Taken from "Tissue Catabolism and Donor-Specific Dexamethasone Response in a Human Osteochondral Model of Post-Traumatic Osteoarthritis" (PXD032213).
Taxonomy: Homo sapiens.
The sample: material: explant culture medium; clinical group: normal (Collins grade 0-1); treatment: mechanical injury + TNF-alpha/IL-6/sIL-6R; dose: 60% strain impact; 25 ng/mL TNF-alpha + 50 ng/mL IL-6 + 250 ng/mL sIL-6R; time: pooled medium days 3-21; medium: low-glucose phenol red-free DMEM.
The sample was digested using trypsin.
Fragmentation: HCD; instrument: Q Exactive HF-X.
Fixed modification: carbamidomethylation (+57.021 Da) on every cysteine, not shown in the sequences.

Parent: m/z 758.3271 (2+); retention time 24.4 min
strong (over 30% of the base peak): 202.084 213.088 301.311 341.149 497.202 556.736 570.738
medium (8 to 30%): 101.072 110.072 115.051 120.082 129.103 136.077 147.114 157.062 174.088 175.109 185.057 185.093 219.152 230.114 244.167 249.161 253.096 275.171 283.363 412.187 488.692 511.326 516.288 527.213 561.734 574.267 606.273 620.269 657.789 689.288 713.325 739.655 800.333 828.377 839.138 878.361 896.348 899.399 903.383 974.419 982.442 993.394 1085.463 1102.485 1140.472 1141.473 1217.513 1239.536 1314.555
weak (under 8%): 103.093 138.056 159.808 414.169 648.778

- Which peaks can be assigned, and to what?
  y_2: 175.109
y_5: 574.267
y_6: 689.288
y_8: 903.383
y_9: 974.419
y_10: 1102.485
y_11: 1217.513
y_12: 1314.555
y_12^2: 657.789
b_2: 202.084
b_4: 414.169
y_10-NH3: 1085.463
y_12-H2O^2: 648.778
b_2-NH3: 185.057
a_2: 174.088
PDQ internal: 341.149
PDQA internal: 412.187
PDQAD internal: 527.213
Imm-Q: 101.072
Imm-H: 110.072
Imm-F: 120.082

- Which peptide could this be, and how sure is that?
  SNPDQADVDHDFVG
Match probability: 0.99

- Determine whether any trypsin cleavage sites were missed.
  No missed cleavages.